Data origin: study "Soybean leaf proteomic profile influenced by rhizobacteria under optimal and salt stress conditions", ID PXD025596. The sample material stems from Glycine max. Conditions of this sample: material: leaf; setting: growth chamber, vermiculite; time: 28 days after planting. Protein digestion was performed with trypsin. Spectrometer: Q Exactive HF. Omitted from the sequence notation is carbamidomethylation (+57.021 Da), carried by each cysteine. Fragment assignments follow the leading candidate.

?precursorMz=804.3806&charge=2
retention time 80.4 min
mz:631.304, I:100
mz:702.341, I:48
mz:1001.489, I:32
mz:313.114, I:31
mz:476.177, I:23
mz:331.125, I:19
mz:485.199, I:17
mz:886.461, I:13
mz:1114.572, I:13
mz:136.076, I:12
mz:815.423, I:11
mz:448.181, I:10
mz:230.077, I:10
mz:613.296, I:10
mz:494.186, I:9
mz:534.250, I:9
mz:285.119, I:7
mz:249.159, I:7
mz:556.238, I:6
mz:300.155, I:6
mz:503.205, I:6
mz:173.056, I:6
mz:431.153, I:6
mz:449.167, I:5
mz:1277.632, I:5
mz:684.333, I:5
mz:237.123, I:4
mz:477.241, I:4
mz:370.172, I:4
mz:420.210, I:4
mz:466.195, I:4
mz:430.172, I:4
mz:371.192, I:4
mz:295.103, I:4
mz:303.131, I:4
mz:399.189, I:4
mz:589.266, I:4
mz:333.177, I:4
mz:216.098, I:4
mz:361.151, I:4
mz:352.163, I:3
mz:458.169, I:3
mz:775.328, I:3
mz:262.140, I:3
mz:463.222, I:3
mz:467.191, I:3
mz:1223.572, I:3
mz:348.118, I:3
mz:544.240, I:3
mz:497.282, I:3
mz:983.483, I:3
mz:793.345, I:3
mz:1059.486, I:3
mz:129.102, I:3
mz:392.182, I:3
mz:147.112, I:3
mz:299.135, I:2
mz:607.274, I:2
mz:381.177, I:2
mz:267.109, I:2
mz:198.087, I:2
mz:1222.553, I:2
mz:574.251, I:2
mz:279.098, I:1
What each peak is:
147.112  y1
262.140  y2
333.177  y3
420.210  y4
534.250  y6
631.304  y7
702.341  y8
815.423  y9
886.461  y10
1001.489  y11
1114.572  y12
1277.632  y13
173.056  b2
230.077  b3
331.125  b4
494.186  b5
607.274  b6
129.102  y1-H2O
613.296  y7-H2O
684.333  y8-H2O
983.483  y11-H2O
313.114  b4-H2O
476.177  b5-H2O
589.266  b6-H2O
775.328  b8-H2O
303.131  a4
466.195  a5
198.087  int(GGT-H2O)
216.098  int(GGT)
299.135  int(PGGS)
300.155  int(IDA)
370.172  int(PGGSA)
371.192  int(DAIA)
392.182  int(YID)
463.222  int(YIDA)
485.199  int(PGGSAD)
136.076  Imm-Y
Top candidate: DGGTYIDAIAPGGSADK
Chance of being right: 99%
Error: -0.5 ppm
Cleavages seen: 14 of 16